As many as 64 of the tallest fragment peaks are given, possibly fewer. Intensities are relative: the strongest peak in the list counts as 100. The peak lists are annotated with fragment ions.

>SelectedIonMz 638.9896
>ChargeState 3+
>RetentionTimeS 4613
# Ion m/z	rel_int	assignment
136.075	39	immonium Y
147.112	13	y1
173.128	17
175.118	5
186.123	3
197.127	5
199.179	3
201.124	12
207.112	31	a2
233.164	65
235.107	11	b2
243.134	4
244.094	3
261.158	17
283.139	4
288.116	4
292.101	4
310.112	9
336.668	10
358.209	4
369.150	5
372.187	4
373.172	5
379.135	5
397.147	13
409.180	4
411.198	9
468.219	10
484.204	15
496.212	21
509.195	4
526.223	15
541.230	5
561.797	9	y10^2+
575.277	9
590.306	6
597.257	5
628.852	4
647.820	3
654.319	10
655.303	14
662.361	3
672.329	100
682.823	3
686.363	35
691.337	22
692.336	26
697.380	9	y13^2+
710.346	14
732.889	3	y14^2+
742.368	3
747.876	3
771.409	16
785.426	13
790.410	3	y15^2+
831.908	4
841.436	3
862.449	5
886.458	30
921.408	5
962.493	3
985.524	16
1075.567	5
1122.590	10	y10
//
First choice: AYTDAASLEAHLSTHTVK (confidence 90%)
PTMs: none
Calculated mass: 1913.9483 Da
Share of listed intensity explained: 17%
Cleavages seen: 6 of 17
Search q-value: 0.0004
Source protein: Zinc finger protein 384 (Zfp384, Q3U1E7)
Protein positions: 491-508
Protein's organism: Mus musculus
Order taken from the database: A1-Y2, A6-L8, E9-V17

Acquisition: The sample was taken from Mus musculus. Digestion of the proteins employed trypsin. Acquisition was done on Q Exactive Plus.